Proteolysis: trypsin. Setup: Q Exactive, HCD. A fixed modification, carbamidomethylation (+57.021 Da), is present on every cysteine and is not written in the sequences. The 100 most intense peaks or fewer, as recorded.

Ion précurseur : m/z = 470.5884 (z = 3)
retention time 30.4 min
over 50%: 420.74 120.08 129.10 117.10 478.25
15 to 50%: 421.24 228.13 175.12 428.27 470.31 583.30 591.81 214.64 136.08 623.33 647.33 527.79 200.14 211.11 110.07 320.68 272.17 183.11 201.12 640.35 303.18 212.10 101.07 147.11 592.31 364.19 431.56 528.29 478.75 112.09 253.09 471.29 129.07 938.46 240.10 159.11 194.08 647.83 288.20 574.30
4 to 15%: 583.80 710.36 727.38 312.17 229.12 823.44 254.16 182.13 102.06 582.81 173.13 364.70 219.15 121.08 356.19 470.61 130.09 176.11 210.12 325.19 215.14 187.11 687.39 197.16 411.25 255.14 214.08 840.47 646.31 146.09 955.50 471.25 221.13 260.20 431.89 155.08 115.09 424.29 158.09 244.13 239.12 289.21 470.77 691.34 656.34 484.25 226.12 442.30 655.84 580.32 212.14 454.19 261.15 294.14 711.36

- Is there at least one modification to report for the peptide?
  Modifications to report: none.

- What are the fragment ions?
  - y1, 175.12
- y2, 272.17
- y3, 428.27
- y3^2, 214.64
- y5, 640.35
- y5^2, 320.68
- y6, 727.38
- y6^2, 364.19
- y7, 840.47
- y7^2, 420.74
- y8, 955.50
- y8^2, 478.25
- y9^2, 527.79
- y10^2, 591.81
- y11^2, 655.84
- b2, 228.13
- b3, 356.19
- y1-17, 158.09
- y2-18, 254.16
- y2-17, 255.14
- y3-17, 411.25
- y5-17, 623.33
- y5-17^2, 312.17
- y6-17, 710.36
- y7-17, 823.44
- y8-17, 938.46
- y10-18^2, 582.81
- y10-17^2, 583.30
- y11-17^2, 647.33
- b2-18, 210.12
- b2-17, 211.11
- a2, 200.14
- LS-28 internal, 173.13
- LS-18 internal, 183.11
- LS internal, 201.12
- DL internal, 229.12
- immonium Q, 101.07
- immonium R-17, 112.09
- y3^2+i, 215.14
- y6^2+i, 364.70
- y7^2+i, 421.24
- y8^2+i, 478.75
- y9^2+i, 528.29
- y10-17^2+i, 583.80
- y10^2+i, 592.31
- y11-17^2+i, 647.83
- y11^2+i, 656.34
- y6-17+i, 711.36

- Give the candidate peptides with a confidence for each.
  VQQVDLSPDRPR (near certain, 99%)

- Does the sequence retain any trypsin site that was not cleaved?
  None.

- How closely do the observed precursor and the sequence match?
  Since the calculated m/z is 470.5880, the error works out to +0.8 ppm.

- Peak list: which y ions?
  y1, y2, y3, y5, y6, y7, y8, y9, y10 and y11.